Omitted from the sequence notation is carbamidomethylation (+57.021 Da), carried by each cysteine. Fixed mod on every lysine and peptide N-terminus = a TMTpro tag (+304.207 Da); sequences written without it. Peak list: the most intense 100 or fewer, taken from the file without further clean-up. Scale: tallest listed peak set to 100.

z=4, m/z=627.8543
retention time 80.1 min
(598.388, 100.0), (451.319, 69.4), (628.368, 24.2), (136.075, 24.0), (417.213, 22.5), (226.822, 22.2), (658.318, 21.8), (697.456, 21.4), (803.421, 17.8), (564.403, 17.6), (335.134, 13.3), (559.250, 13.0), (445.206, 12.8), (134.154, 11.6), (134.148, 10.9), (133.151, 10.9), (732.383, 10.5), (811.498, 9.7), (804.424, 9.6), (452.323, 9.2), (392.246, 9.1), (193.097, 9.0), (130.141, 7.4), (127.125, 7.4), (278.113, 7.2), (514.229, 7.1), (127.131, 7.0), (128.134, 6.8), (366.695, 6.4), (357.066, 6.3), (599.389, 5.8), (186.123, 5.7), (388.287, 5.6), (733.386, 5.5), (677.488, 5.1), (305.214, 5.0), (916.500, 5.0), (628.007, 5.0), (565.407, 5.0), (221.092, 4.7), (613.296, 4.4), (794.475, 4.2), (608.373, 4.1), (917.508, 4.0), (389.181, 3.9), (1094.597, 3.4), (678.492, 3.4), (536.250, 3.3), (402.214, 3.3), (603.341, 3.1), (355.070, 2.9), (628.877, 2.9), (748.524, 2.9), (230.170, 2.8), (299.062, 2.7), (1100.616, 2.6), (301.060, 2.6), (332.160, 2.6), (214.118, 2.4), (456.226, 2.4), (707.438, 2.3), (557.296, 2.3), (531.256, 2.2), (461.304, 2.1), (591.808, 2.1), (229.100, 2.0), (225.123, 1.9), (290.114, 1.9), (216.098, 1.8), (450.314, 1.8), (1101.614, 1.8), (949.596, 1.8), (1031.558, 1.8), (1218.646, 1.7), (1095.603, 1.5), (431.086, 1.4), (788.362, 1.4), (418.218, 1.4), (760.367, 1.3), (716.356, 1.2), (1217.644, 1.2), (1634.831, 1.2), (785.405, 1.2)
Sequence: SPGGEAINTSPMLNSALLK
Certainty: very strong
Lower-ranked matches: none
Modified residues: only the fixed ones | Monoisotopic mass: 2507.3915 Da | Mass error: -1.3 ppm | Observed mass: 2507.388 Da | Stretches of unproven order: P2-G4, N8-L13, N14-S15
Assignments:
| m/z | ion |
|---|---|
| 451.319 | y1 |
| 803.421 | b6 |
| 564.403 | y2 |
| 134.154 | reporter |
| 134.148 | reporter |
| 133.151 | reporter |
| 732.383 | b5 |
| 804.424 | b6 isotope |
| 452.323 | y1 isotope |
| 392.246 | b1 |
| 130.141 | reporter |
| 127.125 | reporter |
| 127.131 | reporter |
| 128.134 | reporter |
| 733.386 | b5 isotope |
| 677.488 | y3 |
| 305.214 | intact tag |
| 916.500 | b7 |
| 565.407 | y2 isotope |
| 917.508 | b7 isotope |
| 678.492 | y3 isotope |
| 603.341 | b4 |
| 748.524 | y4 |
| 456.226 | int. PMLN |
| 461.304 | a2 |
| 949.596 | y6 |
| 785.405 | b6-H2O |

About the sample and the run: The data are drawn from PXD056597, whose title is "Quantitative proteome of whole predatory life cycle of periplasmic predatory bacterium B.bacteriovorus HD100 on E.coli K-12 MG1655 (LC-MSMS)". Organism(s): Bdellovibrio bacteriovorus HD100. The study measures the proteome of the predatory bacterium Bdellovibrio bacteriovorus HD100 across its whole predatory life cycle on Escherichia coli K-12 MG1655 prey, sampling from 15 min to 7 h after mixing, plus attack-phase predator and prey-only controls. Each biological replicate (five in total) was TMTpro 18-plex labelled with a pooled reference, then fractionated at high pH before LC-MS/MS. Sample conditions: strain: HD100 and K-12 MG1655; material: cell pellet; genotype: wild type; medium: Ca/HEPES buffer. Digested with trypsin. Data acquired on Orbitrap Fusion Lumos.